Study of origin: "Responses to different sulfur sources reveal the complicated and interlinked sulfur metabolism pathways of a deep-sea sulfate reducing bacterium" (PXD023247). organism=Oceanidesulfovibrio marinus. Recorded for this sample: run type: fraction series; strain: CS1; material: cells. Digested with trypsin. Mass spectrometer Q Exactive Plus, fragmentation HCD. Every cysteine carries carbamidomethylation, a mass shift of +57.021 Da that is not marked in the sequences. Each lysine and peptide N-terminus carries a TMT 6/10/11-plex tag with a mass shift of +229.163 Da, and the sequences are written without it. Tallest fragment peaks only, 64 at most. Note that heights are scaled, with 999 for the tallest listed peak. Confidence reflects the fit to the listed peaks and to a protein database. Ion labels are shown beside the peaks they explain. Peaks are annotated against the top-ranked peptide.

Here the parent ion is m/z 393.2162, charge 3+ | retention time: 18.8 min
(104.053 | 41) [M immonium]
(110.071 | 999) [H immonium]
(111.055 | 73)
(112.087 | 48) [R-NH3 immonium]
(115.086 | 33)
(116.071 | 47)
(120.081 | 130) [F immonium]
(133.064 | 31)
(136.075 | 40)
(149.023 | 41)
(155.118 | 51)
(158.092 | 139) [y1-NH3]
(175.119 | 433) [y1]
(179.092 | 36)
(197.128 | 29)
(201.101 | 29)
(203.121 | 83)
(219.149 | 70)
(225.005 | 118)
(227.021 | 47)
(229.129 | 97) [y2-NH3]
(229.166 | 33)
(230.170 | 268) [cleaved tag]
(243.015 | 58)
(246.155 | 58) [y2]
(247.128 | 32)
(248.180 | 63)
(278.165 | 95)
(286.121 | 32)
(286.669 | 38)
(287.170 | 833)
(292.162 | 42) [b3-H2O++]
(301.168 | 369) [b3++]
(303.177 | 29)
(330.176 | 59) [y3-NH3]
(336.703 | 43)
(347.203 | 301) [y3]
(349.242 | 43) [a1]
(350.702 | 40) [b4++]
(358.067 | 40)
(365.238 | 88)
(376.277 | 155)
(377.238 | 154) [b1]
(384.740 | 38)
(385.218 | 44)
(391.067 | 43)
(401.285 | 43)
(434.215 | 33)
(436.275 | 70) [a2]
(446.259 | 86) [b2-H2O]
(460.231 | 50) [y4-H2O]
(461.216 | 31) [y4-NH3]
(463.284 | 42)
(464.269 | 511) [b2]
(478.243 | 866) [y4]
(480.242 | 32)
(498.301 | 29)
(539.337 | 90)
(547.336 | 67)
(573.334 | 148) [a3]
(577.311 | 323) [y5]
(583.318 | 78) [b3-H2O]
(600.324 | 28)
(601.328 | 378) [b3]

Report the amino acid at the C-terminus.
R, that is, arginine.

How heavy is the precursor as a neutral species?
A neutral mass of 1176.627 Da follows from (m/z − 1.00728) × 3.

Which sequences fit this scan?
FSHVMTAR [99%]

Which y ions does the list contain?
y1, y2, y3, y4 and y5.

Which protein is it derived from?
phosphoglycolate phosphatase (DQK91_12025, A0A6P1ZIB3), residues 144 to 151.

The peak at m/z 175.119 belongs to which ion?
The peak at m/z 175.119 belongs to y1, i.e. the last residue (R), charge 1+.